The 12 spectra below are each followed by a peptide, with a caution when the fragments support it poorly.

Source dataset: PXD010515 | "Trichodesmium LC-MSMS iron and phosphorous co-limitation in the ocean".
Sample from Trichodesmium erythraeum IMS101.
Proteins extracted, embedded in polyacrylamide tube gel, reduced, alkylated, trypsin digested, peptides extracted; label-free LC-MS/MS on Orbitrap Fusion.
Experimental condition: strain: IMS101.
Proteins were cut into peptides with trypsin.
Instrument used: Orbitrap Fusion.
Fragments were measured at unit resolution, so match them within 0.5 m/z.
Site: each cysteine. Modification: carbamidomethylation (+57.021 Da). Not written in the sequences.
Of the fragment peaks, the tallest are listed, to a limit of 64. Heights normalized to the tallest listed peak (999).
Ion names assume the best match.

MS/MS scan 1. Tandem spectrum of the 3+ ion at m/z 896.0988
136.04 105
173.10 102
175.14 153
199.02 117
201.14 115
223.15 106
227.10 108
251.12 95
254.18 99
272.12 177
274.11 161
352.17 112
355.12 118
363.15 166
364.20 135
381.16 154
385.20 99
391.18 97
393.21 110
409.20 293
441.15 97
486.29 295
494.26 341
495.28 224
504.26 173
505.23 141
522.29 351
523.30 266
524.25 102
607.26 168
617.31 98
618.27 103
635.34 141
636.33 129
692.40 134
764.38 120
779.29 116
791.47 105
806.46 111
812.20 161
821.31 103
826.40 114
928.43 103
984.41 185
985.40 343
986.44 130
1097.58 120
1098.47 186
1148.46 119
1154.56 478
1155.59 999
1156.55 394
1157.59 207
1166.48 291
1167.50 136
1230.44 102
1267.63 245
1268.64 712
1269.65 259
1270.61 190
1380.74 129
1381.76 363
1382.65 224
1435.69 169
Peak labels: none made
Peptide: no reliable match

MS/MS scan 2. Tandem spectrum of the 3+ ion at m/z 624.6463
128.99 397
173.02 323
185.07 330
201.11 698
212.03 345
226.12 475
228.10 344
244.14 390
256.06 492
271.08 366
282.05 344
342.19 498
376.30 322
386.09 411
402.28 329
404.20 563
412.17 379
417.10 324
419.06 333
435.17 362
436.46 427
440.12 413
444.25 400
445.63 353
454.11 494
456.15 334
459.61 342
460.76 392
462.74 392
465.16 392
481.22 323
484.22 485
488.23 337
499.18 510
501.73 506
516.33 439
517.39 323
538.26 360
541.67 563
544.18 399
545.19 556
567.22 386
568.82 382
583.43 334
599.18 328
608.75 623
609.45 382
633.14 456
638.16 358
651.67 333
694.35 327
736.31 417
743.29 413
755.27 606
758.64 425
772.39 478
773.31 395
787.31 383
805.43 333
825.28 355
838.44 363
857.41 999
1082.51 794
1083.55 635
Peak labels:
* 173.02 = b2
* 444.25 = b9 2+
* 541.67 = y9 2+
* 544.18 = y4
* 743.29 = y13 2+
* 857.41 = y7
* 1082.51 = y9
* 1083.55 = y9 iso1
Peptide: DGTNTTVTPQGQQFHIK (0.75); alternatively other (0.25)

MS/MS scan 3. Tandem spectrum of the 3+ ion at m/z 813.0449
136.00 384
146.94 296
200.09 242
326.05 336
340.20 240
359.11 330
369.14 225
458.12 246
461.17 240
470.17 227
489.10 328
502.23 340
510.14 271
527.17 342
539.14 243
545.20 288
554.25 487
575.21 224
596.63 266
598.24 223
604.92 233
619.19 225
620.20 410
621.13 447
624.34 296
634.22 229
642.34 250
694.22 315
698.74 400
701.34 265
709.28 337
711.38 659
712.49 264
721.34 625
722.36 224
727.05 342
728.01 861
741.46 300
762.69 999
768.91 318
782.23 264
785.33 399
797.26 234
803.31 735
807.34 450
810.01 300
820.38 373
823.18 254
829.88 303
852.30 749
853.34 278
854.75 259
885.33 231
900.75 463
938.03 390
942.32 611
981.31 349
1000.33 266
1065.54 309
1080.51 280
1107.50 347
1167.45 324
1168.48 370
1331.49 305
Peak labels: none made
Peptide: not identified

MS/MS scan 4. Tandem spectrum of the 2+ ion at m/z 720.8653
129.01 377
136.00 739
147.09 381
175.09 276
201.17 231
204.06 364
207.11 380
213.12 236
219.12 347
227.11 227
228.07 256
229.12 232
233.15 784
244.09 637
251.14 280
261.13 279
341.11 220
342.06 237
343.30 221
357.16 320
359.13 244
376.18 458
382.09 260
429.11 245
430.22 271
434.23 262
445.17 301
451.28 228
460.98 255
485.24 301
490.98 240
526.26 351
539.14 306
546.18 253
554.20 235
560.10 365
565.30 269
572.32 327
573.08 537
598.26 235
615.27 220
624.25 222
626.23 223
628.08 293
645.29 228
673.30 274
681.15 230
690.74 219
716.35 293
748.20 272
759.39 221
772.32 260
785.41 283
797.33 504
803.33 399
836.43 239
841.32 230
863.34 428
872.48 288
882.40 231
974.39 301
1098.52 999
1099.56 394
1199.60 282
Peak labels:
* 129.01 = y1-H2O
* 136.00 = Imm-Y
* 147.09 = y1
* 227.11 = y2-NH3
* 233.15 = a2
* 244.09 = y2
* 261.13 = b2
* 357.16 = y3
* 359.13 = b3-NH3 or y6 2+
* 376.18 = b3
* 539.14 = b4
* 598.26 = y5-NH3
* 615.27 = y5
* 716.35 = y6
* 803.33 = y7
Peptide: FLDYVSTEELPK (0.99)
Bonds covered: 9 of 11; Protein's organism: Trichodesmium erythraeum

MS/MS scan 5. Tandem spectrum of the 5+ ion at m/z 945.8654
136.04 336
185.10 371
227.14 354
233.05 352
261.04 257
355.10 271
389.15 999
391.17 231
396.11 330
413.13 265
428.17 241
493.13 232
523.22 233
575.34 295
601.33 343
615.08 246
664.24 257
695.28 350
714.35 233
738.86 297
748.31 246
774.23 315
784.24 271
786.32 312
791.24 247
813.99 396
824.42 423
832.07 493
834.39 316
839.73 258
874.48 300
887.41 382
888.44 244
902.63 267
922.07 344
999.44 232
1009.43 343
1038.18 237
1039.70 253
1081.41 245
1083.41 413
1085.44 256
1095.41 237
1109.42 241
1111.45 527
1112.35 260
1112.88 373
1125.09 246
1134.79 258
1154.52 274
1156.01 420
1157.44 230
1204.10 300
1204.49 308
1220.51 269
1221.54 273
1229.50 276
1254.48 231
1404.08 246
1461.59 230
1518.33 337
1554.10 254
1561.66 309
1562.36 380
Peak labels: none made
Peptide: unidentified

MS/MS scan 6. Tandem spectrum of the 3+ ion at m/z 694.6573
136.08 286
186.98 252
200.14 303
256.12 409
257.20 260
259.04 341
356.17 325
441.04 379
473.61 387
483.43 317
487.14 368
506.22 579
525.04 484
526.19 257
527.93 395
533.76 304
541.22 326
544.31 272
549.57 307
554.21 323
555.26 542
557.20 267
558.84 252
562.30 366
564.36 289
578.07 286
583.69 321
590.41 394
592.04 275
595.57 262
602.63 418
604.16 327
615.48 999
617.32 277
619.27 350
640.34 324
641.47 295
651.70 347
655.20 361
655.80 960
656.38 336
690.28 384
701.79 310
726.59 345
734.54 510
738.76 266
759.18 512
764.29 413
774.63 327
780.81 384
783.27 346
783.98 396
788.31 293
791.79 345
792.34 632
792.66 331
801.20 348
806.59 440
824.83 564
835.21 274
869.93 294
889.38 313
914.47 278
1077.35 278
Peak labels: none made
Peptide: no peptide assigned

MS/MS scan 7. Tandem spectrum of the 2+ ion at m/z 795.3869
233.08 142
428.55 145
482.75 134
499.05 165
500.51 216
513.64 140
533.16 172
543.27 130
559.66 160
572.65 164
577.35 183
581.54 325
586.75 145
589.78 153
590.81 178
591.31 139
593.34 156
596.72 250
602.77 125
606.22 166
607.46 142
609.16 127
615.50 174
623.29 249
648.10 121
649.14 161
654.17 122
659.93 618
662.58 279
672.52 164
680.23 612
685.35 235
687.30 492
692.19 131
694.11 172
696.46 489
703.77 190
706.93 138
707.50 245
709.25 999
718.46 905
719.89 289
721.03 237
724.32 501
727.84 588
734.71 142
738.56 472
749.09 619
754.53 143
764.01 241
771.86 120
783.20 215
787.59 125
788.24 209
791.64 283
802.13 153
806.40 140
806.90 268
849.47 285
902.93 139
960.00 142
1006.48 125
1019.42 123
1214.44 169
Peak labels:
* 602.77 = y10 2+
* 606.22 = y5
* 724.32 = b6-H2O
Peptide: QQEIDQELQHHGK (0.40); alternatively other (0.60)

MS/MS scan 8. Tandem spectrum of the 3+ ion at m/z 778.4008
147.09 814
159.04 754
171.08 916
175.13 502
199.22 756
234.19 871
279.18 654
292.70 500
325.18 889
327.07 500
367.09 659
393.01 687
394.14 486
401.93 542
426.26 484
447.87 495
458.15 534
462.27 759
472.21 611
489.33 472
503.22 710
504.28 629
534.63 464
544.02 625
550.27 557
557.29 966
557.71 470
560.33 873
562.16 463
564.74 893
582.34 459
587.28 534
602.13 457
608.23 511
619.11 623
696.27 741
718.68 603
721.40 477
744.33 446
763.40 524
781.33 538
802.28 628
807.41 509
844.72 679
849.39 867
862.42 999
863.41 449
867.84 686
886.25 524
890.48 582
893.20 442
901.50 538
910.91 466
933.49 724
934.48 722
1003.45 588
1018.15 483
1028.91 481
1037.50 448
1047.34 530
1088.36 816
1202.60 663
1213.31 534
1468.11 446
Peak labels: none made
Peptide: unknown

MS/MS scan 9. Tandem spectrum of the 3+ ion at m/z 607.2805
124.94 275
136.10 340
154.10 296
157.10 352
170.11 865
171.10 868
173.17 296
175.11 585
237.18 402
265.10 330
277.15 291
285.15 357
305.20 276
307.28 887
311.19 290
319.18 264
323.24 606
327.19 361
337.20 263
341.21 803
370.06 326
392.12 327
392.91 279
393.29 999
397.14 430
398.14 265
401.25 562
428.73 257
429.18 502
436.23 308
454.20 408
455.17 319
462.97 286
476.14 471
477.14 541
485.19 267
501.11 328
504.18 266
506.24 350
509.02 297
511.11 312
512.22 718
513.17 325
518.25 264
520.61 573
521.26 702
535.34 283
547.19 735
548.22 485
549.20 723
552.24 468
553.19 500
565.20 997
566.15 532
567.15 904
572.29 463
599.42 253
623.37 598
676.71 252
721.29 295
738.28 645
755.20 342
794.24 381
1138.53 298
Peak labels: none made
Peptide: no peptide assigned

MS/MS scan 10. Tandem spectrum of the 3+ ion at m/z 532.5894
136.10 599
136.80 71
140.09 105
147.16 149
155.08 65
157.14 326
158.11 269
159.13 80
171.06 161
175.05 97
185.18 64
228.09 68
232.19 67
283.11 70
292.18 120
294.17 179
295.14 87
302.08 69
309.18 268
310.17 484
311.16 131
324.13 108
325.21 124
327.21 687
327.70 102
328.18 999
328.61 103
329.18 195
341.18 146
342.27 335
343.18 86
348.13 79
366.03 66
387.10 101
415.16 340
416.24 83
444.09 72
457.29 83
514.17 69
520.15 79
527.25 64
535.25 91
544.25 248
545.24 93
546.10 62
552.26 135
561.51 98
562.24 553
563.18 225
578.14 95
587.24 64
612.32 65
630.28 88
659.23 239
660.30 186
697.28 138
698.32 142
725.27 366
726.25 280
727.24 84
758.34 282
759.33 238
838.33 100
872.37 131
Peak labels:
* 136.10 = Imm-Y
* 147.16 = y1
* 294.17 = y2
* 415.16 = b4
* 416.24 = b4 iso1
* 457.29 = y3
* 544.25 = y4
* 545.24 = y4 iso1
* 562.24 = b5
* 563.18 = b5 iso1
* 659.23 = y5
* 725.27 = b6 or b12 2+
* 758.34 = y6
* 838.33 = b7
Peptide: HGGYFYLVDSYFK (0.99)
Bonds covered: 8 of 12; Protein's organism: Trichodesmium erythraeum

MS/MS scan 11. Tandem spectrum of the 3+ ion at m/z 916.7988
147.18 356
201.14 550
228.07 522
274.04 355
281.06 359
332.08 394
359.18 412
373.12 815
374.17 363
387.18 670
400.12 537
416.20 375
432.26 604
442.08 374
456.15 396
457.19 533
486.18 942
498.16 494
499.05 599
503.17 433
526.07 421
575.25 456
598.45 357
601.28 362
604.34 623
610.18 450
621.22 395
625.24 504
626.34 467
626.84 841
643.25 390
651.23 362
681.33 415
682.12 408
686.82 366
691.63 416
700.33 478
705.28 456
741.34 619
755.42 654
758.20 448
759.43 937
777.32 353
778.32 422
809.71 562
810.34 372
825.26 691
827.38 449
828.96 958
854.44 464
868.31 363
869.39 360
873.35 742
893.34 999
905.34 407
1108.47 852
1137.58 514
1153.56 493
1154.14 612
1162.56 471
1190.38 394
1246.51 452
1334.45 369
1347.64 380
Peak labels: none made
Peptide: none found

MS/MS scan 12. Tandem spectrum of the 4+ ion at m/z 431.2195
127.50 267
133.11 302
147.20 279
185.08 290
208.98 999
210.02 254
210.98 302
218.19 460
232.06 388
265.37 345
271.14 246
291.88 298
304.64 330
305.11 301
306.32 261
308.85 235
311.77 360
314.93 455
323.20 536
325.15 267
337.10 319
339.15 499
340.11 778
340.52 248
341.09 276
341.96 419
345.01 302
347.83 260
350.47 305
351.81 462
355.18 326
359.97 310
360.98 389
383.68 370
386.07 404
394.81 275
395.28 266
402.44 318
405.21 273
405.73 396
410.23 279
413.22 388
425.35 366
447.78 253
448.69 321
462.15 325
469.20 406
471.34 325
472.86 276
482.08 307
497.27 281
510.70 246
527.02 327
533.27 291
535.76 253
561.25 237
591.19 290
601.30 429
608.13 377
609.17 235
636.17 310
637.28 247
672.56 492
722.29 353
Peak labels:
* 147.20 = y1
* 185.08 = b2-H2O
* 218.19 = y2
* 340.11 = b3
* 405.73 = y8 2+
* 561.25 = b11 2+
* 601.30 = y6
* 672.56 = y7
Peptide: MAHLACTGAHAINGVAK (0.70); alternatively other (0.30)